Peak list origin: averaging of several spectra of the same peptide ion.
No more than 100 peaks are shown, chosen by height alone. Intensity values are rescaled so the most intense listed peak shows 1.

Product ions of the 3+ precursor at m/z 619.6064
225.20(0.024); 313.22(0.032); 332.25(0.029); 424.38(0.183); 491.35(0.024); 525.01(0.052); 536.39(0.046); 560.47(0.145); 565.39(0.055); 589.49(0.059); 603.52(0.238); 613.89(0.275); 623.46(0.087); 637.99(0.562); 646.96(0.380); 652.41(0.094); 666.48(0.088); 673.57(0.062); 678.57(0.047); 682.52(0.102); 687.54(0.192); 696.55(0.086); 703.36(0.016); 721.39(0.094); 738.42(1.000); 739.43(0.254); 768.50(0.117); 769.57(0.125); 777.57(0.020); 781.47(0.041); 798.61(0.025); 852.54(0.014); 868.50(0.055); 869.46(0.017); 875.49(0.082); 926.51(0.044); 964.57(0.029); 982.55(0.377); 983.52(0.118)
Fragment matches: y5 (565.39); y6 (652.41); y7 (781.47); y8 (868.50); y10 (982.55); y11(2+) (560.47); b4 (536.39); b5 (623.46); b6 (738.42); b7 (875.49); b11(2+) (603.52); b12(2+) (646.96); b13(2+) (696.55); b15(2+) (798.61); y10-H2O (964.57); b6-NH3 (721.39); b12-H2O(2+) (637.99); b13-H2O(2+) (687.54); precursor-H2O(3+) (613.89); b6+i (739.43); y8+i (869.46); y10+i (983.52)
ID: RESYSDHGGSESVFGDK, 99%
Formula: C77H113N23O31
Theoretical neutral mass: 1855.7973 Da

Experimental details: Origin (species): Zea mays. Peptides were fragmented with HCD. Fragments were measured at unit resolution, so match them within 0.5 m/z.